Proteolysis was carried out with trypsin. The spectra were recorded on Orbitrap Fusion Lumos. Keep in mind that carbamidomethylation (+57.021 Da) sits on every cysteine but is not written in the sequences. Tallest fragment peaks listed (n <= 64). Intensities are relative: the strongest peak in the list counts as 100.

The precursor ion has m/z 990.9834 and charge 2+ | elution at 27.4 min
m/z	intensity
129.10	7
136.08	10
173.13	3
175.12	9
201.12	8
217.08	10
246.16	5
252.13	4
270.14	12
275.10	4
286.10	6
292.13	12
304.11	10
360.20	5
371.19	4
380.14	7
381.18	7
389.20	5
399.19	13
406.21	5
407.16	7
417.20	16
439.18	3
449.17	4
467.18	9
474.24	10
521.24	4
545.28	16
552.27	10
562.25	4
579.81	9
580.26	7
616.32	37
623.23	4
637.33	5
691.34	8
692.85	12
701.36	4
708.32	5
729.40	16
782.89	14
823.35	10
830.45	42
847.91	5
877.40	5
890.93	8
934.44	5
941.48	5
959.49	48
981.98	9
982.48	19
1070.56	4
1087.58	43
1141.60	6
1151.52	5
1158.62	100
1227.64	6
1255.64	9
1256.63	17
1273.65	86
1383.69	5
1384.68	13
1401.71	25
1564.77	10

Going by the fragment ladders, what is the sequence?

For the precursor at m/z 990.9834 in charge state 2+, the neutral mass is 1979.952 Da.

For the y series, read from the C-terminus and start from water plus a proton (19.018):
y1 175.12: +156.10 = R
y2 246.16: +71.04 = A
y3 360.20: +114.04 = N
y4 474.24: +114.04 = N
y5 545.28: +71.04 = A
y6 616.32: +71.04 = A
y7 729.40: +113.08 = L/I
y8 830.45: +101.05 = T
y9 959.49: +129.04 = E
y10 1087.58: +128.09 = K
y11 1158.62: +71.04 = A
y12 1273.65: +115.03 = maybe D
y13 1401.71: +128.06 = Q
y14 1564.77: +163.06 = Y
The last y ion falls 416.19 short of MH+, which corresponds to a gap of unknown composition

Reading the b ions from the N-terminus, with a proton (1.007) as the start:
b2 201.12: +200.11 = a gap consistent with L/I + S, or T + V
b4 417.20: +216.08 = a gap consistent with D + T, or E + S
b5 580.26: +163.06 = Y
b6 708.32: +128.06 = Q
b7 823.35: +115.03 = maybe D
b 1151.52: +328.17 = a gap of unknown composition

Together the steps give [200.11][216.08]YQ[115.03]AKETLAANNAR, with each open stretch written as its mass. L is written for L/I.

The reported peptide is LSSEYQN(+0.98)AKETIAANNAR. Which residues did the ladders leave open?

200.11 Da is LS, whose residues add up to 200.116.
216.08 Da is SE, whose residues add up to 216.075.
115.03 Da is N(+0.98), whose residues add up to 115.027.
Calculated mass 1979.955 Da; observed 1979.952 Da.

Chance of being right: 0.99
Annotated peaks: 136.08 (immonium Y) | 173.13 (a2) | 175.12 (y1) | 201.12 (b2) | 217.08 (SE internal) | 246.16 (y2) | 270.14 (b3-H2O) | 286.10 (SSE-H2O internal) | 292.13 (YQ internal) | 304.11 (SSE internal) | 360.20 (y3) | 380.14 (SEY internal) | 389.20 (a4) | 399.19 (b4-H2O) | 407.16 (YQN(+0.98) internal) | 417.20 (b4) | 467.18 (SSEY internal) | 474.24 (y4) | 545.28 (y5) | 552.27 (a5) | 562.25 (b5-H2O) | 579.81 (y11 2+) | 580.26 (b5) | 616.32 (y6) | 637.33 (y12 2+) | 692.85 (y13-NH3 2+) | 701.36 (y13 2+) | 708.32 (b6) | 729.40 (y7) | 782.89 (y14 2+) | 823.35 (b7) | 830.45 (y8) | 890.93 (y16 2+) | 934.44 (y17 2+) | 941.48 (y9-H2O) | 959.49 (y9) | 981.98 (prec-H2O 2+) | 982.48 (prec-NH3 2+) | 1070.56 (y10-NH3) | 1087.58 (y10) | 1141.60 (y11-NH3) | 1151.52 (b10) | 1158.62 (y11) | 1255.64 (y12-H2O) | 1256.63 (y12-NH3) | 1273.65 (y12) | 1383.69 (y13-H2O) | 1384.68 (y13-NH3) | 1401.71 (y13) | 1564.77 (y14)